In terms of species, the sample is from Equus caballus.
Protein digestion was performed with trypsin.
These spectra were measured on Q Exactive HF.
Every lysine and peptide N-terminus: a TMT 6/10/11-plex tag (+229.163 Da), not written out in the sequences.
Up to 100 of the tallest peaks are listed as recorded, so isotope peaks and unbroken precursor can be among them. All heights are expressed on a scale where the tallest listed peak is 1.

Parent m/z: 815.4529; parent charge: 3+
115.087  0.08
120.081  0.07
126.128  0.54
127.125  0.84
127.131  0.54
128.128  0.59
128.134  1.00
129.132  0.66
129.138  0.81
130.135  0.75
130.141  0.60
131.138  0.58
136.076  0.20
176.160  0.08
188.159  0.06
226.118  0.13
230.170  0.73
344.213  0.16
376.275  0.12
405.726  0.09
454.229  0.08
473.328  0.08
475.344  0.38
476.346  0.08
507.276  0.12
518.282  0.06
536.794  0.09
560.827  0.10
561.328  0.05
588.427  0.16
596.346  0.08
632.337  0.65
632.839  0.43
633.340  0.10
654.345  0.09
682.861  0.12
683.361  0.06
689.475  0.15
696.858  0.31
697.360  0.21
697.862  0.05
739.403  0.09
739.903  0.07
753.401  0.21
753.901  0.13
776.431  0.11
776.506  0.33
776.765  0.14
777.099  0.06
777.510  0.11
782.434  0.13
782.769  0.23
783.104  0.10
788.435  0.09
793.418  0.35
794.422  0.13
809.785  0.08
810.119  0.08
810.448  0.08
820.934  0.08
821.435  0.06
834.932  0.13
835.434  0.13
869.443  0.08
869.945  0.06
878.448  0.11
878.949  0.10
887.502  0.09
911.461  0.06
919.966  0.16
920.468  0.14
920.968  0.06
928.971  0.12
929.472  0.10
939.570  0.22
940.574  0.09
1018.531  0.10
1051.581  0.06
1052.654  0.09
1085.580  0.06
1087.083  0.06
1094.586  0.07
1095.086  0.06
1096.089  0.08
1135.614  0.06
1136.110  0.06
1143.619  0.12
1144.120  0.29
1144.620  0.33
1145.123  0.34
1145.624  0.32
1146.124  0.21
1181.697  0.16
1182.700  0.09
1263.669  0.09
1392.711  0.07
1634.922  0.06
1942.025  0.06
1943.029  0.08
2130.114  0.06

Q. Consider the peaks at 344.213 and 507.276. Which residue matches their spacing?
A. That is a gap of 163.063, so it matches tyrosine (Y) (residue mass 163.063).

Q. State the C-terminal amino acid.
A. Valine, i.e. V.

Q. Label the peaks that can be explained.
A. y2 +KV 475.344, y3 +I 588.427, y4 +T 689.475, y5 +S 776.506, y6 +Y 939.570, y7 +L 1052.654, y8 +E 1181.697, y12 1634.922, b1 +N 344.213, b2 +Y 507.276, b3 +F 654.345, b4²⁺ +R 405.726, b6²⁺ +PQ 518.282, b8 +ID 1263.669, b8²⁺ 632.337, b9 +E 1392.711, b9²⁺ 696.858, b10²⁺ +L 753.401, b11²⁺ +Y 834.932, b12²⁺ +S 878.448, b13²⁺ +T 928.971, y13-NH3²⁺ 887.502, b4-NH3 793.418, b6-NH3 1018.531, b12-H2O²⁺ 869.443, b13-H2O²⁺ 919.966, precursor-NH3³⁺ 809.785, internal PQ 226.118, internal PQID 454.229, immonium F 120.081, immonium Y 136.076, intact tag 230.170, tag reporter 126.128, tag reporter 127.125, tag reporter 127.131, tag reporter 128.128, tag reporter 128.134, tag reporter 129.132, tag reporter 129.138, tag reporter 130.135, tag reporter 130.141, tag reporter 131.138, y2 13C 476.346, b8²⁺ 13C 632.839, b8²⁺ 13C2 633.340, b9²⁺ 13C 697.360, b9²⁺ 13C2 697.862, b10²⁺ 13C 753.901, y5 13C 777.510, b4-NH3 13C 794.422, precursor-NH3³⁺ 13C 810.119, precursor-NH3³⁺ 13C2 810.448, b11²⁺ 13C 835.434, b12-H2O²⁺ 13C 869.945, b12²⁺ 13C 878.949, b13-H2O²⁺ 13C 920.468, b13-H2O²⁺ 13C2 920.968, b13²⁺ 13C 929.472, y6 13C 940.574, y8 13C 1182.700

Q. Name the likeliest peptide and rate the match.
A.
#1 NYFRPQIDELYSTIKV (prob. 99%)